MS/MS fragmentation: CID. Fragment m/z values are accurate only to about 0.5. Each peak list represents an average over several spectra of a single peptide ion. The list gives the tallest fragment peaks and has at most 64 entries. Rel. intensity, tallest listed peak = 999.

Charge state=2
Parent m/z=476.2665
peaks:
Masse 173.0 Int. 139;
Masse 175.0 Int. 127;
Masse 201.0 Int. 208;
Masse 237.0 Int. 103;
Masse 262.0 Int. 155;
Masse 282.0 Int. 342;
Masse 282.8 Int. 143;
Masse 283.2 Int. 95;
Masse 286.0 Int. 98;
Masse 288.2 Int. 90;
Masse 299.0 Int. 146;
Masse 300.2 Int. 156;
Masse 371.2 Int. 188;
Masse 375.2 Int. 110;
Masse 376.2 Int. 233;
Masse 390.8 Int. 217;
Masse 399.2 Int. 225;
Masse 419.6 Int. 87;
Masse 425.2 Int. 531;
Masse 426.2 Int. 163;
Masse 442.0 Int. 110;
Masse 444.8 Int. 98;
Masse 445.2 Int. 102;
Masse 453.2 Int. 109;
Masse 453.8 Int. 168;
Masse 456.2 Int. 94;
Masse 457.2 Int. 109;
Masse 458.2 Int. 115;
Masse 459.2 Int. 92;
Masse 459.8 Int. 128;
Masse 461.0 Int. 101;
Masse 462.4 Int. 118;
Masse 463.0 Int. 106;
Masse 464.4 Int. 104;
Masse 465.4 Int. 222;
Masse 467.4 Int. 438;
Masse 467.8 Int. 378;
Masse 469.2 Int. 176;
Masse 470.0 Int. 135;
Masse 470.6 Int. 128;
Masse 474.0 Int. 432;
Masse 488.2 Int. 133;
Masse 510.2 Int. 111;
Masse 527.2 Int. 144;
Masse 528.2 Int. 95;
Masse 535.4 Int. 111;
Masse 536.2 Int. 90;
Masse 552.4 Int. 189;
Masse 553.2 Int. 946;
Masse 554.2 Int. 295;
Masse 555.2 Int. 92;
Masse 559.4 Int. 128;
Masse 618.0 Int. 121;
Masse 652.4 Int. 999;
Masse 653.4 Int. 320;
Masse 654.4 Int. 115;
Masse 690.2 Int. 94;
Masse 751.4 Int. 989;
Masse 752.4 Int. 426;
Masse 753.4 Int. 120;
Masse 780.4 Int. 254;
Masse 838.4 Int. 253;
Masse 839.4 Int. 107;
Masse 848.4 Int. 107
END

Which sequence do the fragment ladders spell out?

A precursor at m/z 476.2665 with charge 2+ means a neutral mass of 950.518 Da.

Stepping through the y ions from the C-terminus, beginning from water plus a proton (19.018):
y1 175.0: +156.0 = R
y2 262.0: +87.0 = S
y3 425.2: +163.2 = Y
y4 553.2: +128.0 = K/Q
y5 652.4: +99.2 = V
y6 751.4: +99.0 = V
y7 838.4: +87.0 = S
Whole peptide (MH+) minus the last y ion: 113.1 = L/I

b-ion ladder, read starting at the N-terminus, from a single proton (1.007):
b2 201.0: +200.0 = a gap, perhaps A + E, or C + P, or L/I + S, or T + V
b3 300.2: +99.2 = V
b4 399.2: +99.0 = V
b5 527.2: +128.0 = K/Q
From the final b ion to the full peptide (MH+, water subtracted): 406.3 = an unread stretch

The matched sequence, ISVVQYSR, has a theoretical mass of 950.519 Da. These steps cannot tell L from I or K from Q.

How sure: very strong, 99%
Fragment assignments: 175.0 y1, 262.0 y2, 425.2 y3, 553.2 y4, 652.4 y5, 751.4 y6, 376.2 y6++, 838.4 y7, 201.0 b2, 300.2 b3, 399.2 b4, 527.2 b5, 173.0 a2, 467.4 parent-H2O++, 426.2 y3 13C, 554.2 y4 13C, 653.4 y5 13C, 752.4 y6 13C, 839.4 y7 13C